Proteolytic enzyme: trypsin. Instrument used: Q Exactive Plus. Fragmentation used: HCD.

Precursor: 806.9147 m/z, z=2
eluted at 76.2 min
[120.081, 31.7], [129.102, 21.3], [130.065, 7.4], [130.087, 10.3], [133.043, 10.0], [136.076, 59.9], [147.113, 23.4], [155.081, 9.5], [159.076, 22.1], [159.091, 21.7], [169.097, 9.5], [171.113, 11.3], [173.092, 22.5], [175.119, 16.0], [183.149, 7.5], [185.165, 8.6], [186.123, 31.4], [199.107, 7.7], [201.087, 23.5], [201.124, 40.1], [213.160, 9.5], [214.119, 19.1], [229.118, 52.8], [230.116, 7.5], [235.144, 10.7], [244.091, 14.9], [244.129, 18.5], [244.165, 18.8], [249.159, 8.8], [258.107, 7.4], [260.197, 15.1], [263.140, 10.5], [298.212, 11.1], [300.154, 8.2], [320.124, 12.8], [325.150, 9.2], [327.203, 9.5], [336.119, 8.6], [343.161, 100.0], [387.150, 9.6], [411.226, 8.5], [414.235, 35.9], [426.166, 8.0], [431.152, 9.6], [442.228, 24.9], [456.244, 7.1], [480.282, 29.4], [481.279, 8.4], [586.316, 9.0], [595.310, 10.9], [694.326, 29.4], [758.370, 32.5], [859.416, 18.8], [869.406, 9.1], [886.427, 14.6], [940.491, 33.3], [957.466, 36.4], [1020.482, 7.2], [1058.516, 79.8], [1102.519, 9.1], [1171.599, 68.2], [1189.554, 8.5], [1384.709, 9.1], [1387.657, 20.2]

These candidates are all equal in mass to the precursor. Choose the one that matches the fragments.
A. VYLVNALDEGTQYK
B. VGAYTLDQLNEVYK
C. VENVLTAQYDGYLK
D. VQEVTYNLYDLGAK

C fits best. Series b and y, matched ions: 2 for A, 1 for B, 13 for C and 2 for D.

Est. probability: 99%
Annotation: 129.102 = y1-H2O; 130.087 = y1-NH3; 136.076 = immonium Y; 147.113 = y1; 155.081 = internal TA-H2O; 173.092 = internal TA; 185.165 = internal VL-CO; 186.123 = internal NV-CO; 201.124 = a2; 213.160 = internal VL; 214.119 = internal NV; 229.118 = b2; 244.091 = internal EN; 260.197 = y2; 325.150 = b3-H2O; 327.203 = internal NVL; 336.119 = internal YDG; 343.161 = b3; 414.235 = a4; 442.228 = b4; 456.244 = internal ENVL; 480.282 = y4; 595.310 = y5; 758.370 = y6; 869.406 = y7-NH3; 886.427 = y7; 957.466 = y8; 1058.516 = y9; 1171.599 = y10; 1384.709 = y12